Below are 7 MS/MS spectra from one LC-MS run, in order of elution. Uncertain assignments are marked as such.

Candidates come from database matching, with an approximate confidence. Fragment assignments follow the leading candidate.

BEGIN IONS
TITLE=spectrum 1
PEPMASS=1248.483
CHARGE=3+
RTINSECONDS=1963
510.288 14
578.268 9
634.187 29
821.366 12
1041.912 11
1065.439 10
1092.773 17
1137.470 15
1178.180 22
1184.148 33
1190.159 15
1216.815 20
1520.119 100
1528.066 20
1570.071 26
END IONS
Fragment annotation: 578.268 is y6, 821.366 is y8 +DQ, 1065.439 is y10 +ED, 510.288 is b4
Sequence: FKPHPS(ph)NMMSKLS(ph)SEDEEEDEAEDDQSEASGK, very weak; FKPHPS(ph)NMMSKLSS(ph)EDEEEDEAEDDQSEASGK, very weak; FKPHPS(ph)NMMS(ph)KLSSEDEEEDEAEDDQSEASGK, very weak; FKPHPSNMMSKLS(ph)S(ph)EDEEEDEAEDDQSEASGK, very weak
Too few site-determining ions to place the modification firmly.

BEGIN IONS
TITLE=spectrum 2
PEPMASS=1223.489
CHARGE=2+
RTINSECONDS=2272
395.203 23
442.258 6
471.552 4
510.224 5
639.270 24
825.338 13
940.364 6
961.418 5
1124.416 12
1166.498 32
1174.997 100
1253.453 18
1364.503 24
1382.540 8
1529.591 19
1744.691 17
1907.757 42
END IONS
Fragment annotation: 395.203 is y3 +YGR, 510.224 is y4 +D, 639.270 is y5 +E, 825.338 is y7 +AD, 940.364 is y8 +D, 442.258 is b4, 1124.416 is y10-98, 1253.453 is y11-98
Sequence: KVVDYSQFQES(ph)DDADEDYGR, moderate; KVVDYS(ph)QFQESDDADEDYGR, very weak
Too few site-determining ions to place the modification firmly.

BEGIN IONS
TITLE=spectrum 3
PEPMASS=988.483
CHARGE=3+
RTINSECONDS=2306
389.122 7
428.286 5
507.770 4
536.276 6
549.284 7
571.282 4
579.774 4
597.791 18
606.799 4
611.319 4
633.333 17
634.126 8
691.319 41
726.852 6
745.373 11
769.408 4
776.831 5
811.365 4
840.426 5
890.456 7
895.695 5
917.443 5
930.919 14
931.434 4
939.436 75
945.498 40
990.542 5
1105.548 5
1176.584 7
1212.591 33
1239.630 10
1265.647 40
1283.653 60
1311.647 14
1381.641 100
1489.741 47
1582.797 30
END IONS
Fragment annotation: 945.498 is y9, 1381.641 is y13, 691.319 is y13^2, 611.319 is b6, 840.426 is b8 +TQ, 571.282 is b11^2 +VDS, 1212.591 is b12 +A, 606.799 is b12^2, 1311.647 is b13 +V, 1582.797 is b16 +GTL, 507.770 is y10-98^2, 1283.653 is y13-98, 597.791 is b12-18^2, 726.852 is b15-17^2
Sequence: KQEGPATQVDSAVGTLPATS(ph)PQSTSVQAK, strong; KQEGPATQVDSAVGTLPAT(ph)SPQSTSVQAK, very weak
Too few site-determining ions to place the modification firmly.
Calculated mass: 2962.4285 Da
Residues whose order the peaks leave open: K1-A6, T7-Q8, V9-S11, G14-L16, P17-S20, P21-K29

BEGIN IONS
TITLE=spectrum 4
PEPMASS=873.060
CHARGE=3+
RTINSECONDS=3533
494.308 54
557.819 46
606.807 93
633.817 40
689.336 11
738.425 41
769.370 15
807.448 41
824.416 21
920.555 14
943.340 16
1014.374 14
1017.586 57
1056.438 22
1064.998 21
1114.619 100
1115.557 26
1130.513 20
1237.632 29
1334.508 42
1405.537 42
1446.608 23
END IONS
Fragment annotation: 494.308 is y4, 738.425 is y6 +PF, 1115.557 is y9 +PLS(ph), 606.807 is y10^2 +P, 1334.508 is b11, 1405.537 is b12 +A, 807.448 is y7-98, 1017.586 is y9-98, 1114.619 is y10-98, 557.819 is y10-98^2, 633.817 is y11-17^2
Sequence: YDLANQDHMMDAPPLS(ph)PFPHIK, strong
Calculated mass: 2616.1542 Da
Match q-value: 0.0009
Residues whose order the peaks leave open: Y1-D11, P14-S16, P17-F18, P19-K22

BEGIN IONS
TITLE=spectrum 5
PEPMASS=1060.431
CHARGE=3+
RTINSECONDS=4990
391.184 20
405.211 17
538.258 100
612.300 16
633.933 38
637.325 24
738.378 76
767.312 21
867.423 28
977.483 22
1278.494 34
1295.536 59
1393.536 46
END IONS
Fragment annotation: 538.258 is y4, 637.325 is y5 +V, 738.378 is y6 +T, 867.423 is y7 +E, 1278.494 is y10 +S(ph)DE, 1393.536 is y11 +D, 1295.536 is y11-98
Sequence: YGLLANT(ph)EDPTEMASLDS(ph)DEETVFESR, very weak; YGLLANTEDPT(ph)EMASLDS(ph)DEETVFESR, very weak; YGLLANTEDPTEMAS(ph)LDS(ph)DEETVFESR, very weak
Too few site-determining ions to place the modification firmly.

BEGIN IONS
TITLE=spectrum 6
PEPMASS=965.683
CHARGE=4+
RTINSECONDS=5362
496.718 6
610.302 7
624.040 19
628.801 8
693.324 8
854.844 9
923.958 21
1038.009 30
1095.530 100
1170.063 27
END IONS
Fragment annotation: 628.801 is b10^2, 923.958 is b15^2, 1038.009 is b17^2 +LD, 1095.530 is b18^2 +D
Sequence: NRPEERPTFEYIQSVLDDFYTATES(ph)QYQQQP, very weak; NRPEERPTFEYIQSVLDDFYTATESQY(ph)QQQP, very weak; NRPEERPTFEYIQSVLDDFYTAT(ph)ESQYQQQP, very weak; NRPEERPTFEYIQSVLDDFYT(ph)ATESQYQQQP, very weak
Too few site-determining ions to place the modification firmly.

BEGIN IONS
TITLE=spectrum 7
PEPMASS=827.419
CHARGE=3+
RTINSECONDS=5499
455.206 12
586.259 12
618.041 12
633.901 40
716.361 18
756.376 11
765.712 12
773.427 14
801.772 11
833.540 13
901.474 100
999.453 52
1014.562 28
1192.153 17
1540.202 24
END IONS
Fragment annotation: 455.206 is y3 +S(ph)LR, 756.376 is y6 +SLT, 999.453 is y9 +GAD, 716.361 is b6, 773.427 is y7-98, 901.474 is y9-98, 1014.562 is y10-98, 586.259 is b5-17
Sequence: QLTEMLPSILNQLGADSLTS(ph)LR, very weak; QLTEMLPSILNQLGADS(ph)LTSLR, very weak; QLTEMLPSILNQLGADSLT(ph)SLR, very weak
Too few site-determining ions to place the modification firmly.

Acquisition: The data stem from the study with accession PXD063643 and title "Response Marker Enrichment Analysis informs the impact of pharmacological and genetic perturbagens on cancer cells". In terms of species, the sample is from Homo sapiens. Recorded for this sample: strain: MV4-11; material: acute myeloid leukaemia cell line cells; health: acute myeloid leukaemia; treatment: cytarabine; dose: 2 µM; time: 24 h; extract: phosphopeptide enrichment (TiO2). Digestion protease: trypsin. Source instrument: Q Exactive.